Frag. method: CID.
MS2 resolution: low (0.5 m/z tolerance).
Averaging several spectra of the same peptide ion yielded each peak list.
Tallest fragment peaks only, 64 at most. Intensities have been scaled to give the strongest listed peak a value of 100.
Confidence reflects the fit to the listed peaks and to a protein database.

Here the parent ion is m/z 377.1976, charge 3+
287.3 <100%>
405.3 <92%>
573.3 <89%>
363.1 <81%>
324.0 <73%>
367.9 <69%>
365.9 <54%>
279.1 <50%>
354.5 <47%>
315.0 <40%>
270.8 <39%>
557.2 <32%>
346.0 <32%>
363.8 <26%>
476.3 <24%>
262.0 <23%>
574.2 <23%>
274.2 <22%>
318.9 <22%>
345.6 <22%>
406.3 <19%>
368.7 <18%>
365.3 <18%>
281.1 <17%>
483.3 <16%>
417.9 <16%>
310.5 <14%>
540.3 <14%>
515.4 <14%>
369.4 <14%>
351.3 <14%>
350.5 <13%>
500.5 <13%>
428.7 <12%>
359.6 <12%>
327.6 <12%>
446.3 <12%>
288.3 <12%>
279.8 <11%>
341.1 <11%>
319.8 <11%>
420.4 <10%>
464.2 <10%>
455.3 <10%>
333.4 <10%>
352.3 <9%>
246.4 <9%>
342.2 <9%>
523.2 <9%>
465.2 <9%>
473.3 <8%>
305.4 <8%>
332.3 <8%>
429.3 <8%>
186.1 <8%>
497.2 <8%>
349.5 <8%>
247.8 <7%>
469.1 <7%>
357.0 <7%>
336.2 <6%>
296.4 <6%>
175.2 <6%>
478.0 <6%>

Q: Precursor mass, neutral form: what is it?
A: 1128.571 Da [(m/z − 1.00728) × 3].

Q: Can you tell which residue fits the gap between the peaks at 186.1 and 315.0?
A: That is a gap of 128.9, so it matches glutamate (E) (residue mass 129.0).

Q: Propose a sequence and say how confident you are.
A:
#1 GKENQPAMVR [99%]

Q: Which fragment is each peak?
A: y5^2 or a3 287.3; y3 405.3; y5 573.3; b7^2 363.1; b5^2 279.1; b3 315.0; b5 557.2; y4 476.3; y5 iso1 574.2; y2 274.2; y3 iso1 406.3; y6^2 351.3; b8^2 428.7; b4 429.3; b2 186.1; y1 175.2

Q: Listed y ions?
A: y1, y2, y3, y4, y5 and y6.